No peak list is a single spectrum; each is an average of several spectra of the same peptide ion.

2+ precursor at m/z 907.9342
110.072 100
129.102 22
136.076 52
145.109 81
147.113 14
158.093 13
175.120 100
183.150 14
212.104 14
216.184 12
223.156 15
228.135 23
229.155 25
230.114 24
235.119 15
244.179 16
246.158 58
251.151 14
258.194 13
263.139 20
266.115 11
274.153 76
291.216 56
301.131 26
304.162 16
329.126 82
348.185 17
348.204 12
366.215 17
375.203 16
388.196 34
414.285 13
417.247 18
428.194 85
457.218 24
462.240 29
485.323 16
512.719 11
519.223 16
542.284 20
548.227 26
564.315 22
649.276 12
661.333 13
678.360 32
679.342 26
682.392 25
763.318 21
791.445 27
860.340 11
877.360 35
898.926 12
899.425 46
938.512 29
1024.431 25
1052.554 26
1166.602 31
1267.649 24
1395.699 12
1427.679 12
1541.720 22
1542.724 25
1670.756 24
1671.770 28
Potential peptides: {"(itraq4)-ENC(cam)TNNFLNFLER": 0.99}
Modified residues: an iTRAQ 4-plex tag on the N-terminus and carbamidomethylation on C3
Formula: C75[13C]3H119N22[15N]O25S
Calculated monoisotopic mass: 1813.8539 Da
Cleavages seen: 12 of 12
Stretches of unproven order: none
Ion assignments: 145.11: intact tag | 158.09: y(1)-17 | 175.12: y(1) | 228.14: int LN | 246.16: a(1) | 274.15: b(1) | 304.16: y(2) | 375.20: int NFL | 388.20: b(2) | 417.25: y(3) | 548.23: b(3) | 564.32: y(4) | 649.28: b(4) | 661.33: y(5)-17 | 678.36: y(5) | 763.32: b(5) | 791.45: y(6) | 860.34: b(6)-17 | 877.36: b(6) | 898.93: p-18(2+) | 899.43: p-17(2+) | 938.51: y(7) | 1024.43: b(7) | 1052.55: y(8) | 1166.60: y(9) | 1267.65: y(10) | 1427.68: y(11) | 1541.72: y(12) | 1542.72: y(12) M+1

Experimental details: Sample species: Plasmodium falciparum. Fragmented using HCD.